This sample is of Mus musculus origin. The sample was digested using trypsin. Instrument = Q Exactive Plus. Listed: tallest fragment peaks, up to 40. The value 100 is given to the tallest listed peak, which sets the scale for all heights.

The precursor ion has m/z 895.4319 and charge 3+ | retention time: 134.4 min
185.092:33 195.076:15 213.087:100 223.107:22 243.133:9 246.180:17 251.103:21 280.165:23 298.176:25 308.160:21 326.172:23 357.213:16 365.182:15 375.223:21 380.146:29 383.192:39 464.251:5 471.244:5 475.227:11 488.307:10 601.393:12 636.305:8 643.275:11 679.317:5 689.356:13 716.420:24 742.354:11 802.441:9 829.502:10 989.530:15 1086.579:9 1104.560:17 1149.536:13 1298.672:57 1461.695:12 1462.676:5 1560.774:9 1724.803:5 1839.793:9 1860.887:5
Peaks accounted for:
y2 +VK: 246.180
y3 +E: 375.223
y4 +I: 488.307
y5 +L: 601.393
y6 +D: 716.420
y7 +I: 829.502
y8 +C[Carbamidomethyl]: 989.530
y9 +D: 1104.560
y12 +DNQ: 1461.695
y13 +V: 1560.774
y15 +HY: 1860.887
b2 +[Delta:H(2)C(2)]-EG: 213.087
b3 +L: 326.172
b4 +G: 383.192
y3-H2O: 357.213
b2-H2O: 195.076
b3-H2O: 308.160
b4-H2O: 365.182
b5-H2O: 464.251
a2: 185.092
a3: 298.176
IE internal: 243.133
DLIE internal: 471.244
Top candidate: [Delta:H(2)C(2)]-EGLGVNEVHYVDNQDC[Carbamidomethyl]IDLIEVK
Confidence: 0.80
Precursor neutral mass: 2683.274 Da